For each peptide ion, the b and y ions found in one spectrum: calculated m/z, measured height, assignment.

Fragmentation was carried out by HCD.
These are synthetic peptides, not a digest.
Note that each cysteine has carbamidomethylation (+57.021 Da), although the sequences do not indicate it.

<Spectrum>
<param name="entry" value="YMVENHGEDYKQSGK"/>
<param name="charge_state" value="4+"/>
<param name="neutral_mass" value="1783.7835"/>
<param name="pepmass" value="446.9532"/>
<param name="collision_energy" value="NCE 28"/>
<masses>147.113 183.111 204.134 210.116 274.164 291.166 295.111 355.695 383.516 394.180 413.209 419.225 421.530 464.544 477.730 497.567 506.241 538.211 541.247 547.320 574.770 631.792 696.313 710.383 745.847 747.820 825.410 954.453 1011.474 1075.415</masses>
<heights>6 1 5 1 4 13 16 100 2 1 4 21 6 9 1 71 14 1 26 15 22 26 47 6 27 1 4 2 7 2</heights>
<label>"y1" "y5 3+" "y2" "y4 2+" "y5 2+" "y3" "b2" "y6 2+" "y10 3+" "b3" "y7 2+" "y4" "y11 3+" "y12 3+" "y8 2+" "y13 3+" "y9 2+" "b9 2+" "y14 3+" "y5" "y10 2+" "y11 2+" "y12 2+" "y6" "y13 2+" "b12 2+" "y7" "y8" "y9" "b9"</label>
</Spectrum>

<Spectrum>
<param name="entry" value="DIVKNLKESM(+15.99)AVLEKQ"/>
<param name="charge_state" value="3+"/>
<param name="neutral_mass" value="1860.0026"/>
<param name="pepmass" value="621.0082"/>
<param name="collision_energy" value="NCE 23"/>
<masses>147.076 229.118 275.171 328.187 404.214 461.239 514.293 517.298 525.760 570.325 587.810 589.808 623.329 646.350 672.863 683.409 687.404 703.371 729.405 767.419 793.927 816.953 857.974</masses>
<heights>100 21 14 11 4 5 6 10 4 4 6 4 10 6 11 8 8 26 14 18 29 25 85</heights>
<label>"y1" "b2" "y2" "b3" "y3" "y8 2+" "b9 2+" "y4" "y9 2+" "b5" "b10 2+" "y10 2+" "b11 2+" "y11 2+" "b12 2+" "b6" "y6" "y12 2+" "b13 2+" "y13 2+" "b14 2+" "y14 2+" "b15 2+"</label>
</Spectrum>

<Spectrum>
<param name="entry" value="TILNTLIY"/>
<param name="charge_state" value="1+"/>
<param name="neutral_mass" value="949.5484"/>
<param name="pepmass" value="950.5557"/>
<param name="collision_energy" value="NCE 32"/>
<masses>182.081 215.139 295.165 328.223 442.266 543.314 656.398 769.482</masses>
<heights>2 100 13 52 79 64 31 6</heights>
<label>"y1" "b2" "y2" "b3" "b4" "b5" "b6" "b7"</label>
</Spectrum>

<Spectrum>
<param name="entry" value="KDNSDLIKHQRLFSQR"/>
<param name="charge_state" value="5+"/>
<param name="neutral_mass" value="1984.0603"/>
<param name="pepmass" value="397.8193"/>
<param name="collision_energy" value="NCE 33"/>
<masses>175.119 244.129 303.178 312.179 357.865 358.172 390.210 400.563 403.735 438.258 445.204 467.764 475.953 514.295 536.294 543.306 560.231 581.320 600.341 650.362 656.883</masses>
<heights>90 10 11 3 13 8 10 17 7 16 5 32 15 11 100 6 6 7 73 6 22</heights>
<label>"y1" "b2" "y2" "y7 3+" "y8 3+" "b3" "y3" "y9 3+" "y6 2+" "y10 3+" "b4" "y7 2+" "y11 3+" "y12 3+" "y8 2+" "y13 3+" "b5" "y14 3+" "y9 2+" "y5" "y10 2+"</label>
</Spectrum>

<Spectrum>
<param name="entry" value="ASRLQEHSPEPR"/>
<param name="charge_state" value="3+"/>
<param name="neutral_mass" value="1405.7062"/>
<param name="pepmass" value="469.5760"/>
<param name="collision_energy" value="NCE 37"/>
<masses>158.092 159.076 175.119 249.637 272.172 278.664 293.153 315.178 343.185 361.683 401.214 411.714 426.204 428.262 455.230 490.233 498.267 503.757 556.320 568.278 585.299 668.342 685.363 722.358 822.422 851.401 909.454 979.459</masses>
<heights>3 2 18 9 100 1 1 8 1 1 4 22 2 4 12 1 56 2 20 4 34 4 51 5 5 1 2 1</heights>
<label>"b3 2+" "b2" "y1" "y4 2+" "y2" "b5 2+" "y5 2+" "b3" "b6 2+" "y6 2+" "y3" "b7 2+" "y7 2+" "b4" "b8 2+" "y8 2+" "y4" "b9 2+" "b5" "b10 2+" "y5" "y11 2+" "b6" "y6" "b7" "y7" "b8" "y8"</label>
</Spectrum>

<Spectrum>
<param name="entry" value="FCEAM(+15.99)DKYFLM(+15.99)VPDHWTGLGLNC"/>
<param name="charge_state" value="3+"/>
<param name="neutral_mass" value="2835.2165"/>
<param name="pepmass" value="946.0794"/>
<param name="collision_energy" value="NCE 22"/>
<masses>179.048 293.091 308.106 406.175 437.149 463.197 508.186 604.741 633.302 635.288 734.350 734.801 784.335 1051.944 1102.468 1130.979 1187.521 1216.031 1265.066 1269.568 1272.573 1329.595</masses>
<heights>53 86 8 8 3 25 2 2 7 11 4 17 21 3 24 4 64 34 9 17 100 44</heights>
<label>"y1" "y2" "b2" "y3" "b3" "y4" "b4" "b9 2+" "y6" "y11 2+" "y7" "b11 2+" "b12 2+" "b16 2+" "b17 2+" "b18 2+" "b19 2+" "b20 2+" "y21 2+" "y11" "b21 2+" "b22 2+"</label>
</Spectrum>

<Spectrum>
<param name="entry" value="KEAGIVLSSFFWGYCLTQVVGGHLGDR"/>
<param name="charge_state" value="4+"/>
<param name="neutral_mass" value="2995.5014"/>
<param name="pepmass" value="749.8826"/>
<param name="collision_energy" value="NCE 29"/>
<masses>175.119 290.146 329.182 347.167 356.180 356.224 455.249 460.251 499.287 525.596 569.802 590.324 597.310 598.356 606.630 626.344 654.332 683.364 706.359 711.353 711.874 787.891 810.422 816.402 846.426 885.504 909.441 982.975 1032.572 1037.549 1138.596 1179.641 1251.680</masses>
<heights>26 5 6 14 5 8 5 10 14 5 20 8 5 30 17 15 18 11 41 48 8 26 51 100 5 23 82 30 36 14 22 28 9</heights>
<label>"y1" "y2" "b3" "y3" "y7 2+" "b7 2+" "y9 2+" "y4" "b5" "y14 3+" "y11 2+" "b11 2+" "y5" "b6" "y16 3+" "y12 2+" "y6" "b12 2+" "y13 2+" "y7" "b13 2+" "y14 2+" "y8" "y15 2+" "b23 3+" "b9" "y16 2+" "y17 2+" "b10" "y10" "y11" "b11" "y12"</label>
</Spectrum>

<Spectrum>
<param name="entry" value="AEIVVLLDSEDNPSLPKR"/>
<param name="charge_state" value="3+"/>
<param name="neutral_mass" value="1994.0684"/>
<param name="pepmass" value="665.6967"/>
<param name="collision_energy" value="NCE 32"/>
<masses>175.119 201.087 314.171 349.221 400.267 406.243 413.239 512.308 513.351 571.794 600.383 625.392 629.307 685.849 697.436 742.391 791.925 811.478 841.460 898.002 926.505 1055.548 1142.580 1257.607 1370.691 1483.775</masses>
<heights>21 100 83 5 69 4 45 13 9 14 8 4 29 52 53 62 57 36 44 16 22 9 20 31 16 5</heights>
<label>"y1" "b2" "b3" "y6 2+" "y3" "y7 2+" "b4" "b5" "y4" "y10 2+" "y5" "b6" "y11 2+" "y12 2+" "y6" "y13 2+" "y14 2+" "y7" "y15 2+" "y16 2+" "y8" "y9" "y10" "y11" "y12" "y13"</label>
</Spectrum>

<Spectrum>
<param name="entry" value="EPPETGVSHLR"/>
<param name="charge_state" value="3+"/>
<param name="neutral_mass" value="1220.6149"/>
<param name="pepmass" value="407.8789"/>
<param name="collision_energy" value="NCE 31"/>
<masses>175.119 227.103 256.651 288.203 385.219 425.262 498.267 512.294 668.384 769.432 898.474</masses>
<heights>38 77 17 16 11 14 100 50 31 60 26</heights>
<label>"y1" "b2" "y4 2+" "y2" "y7 2+" "y3" "y9 2+" "y4" "y6" "y7" "y8"</label>
</Spectrum>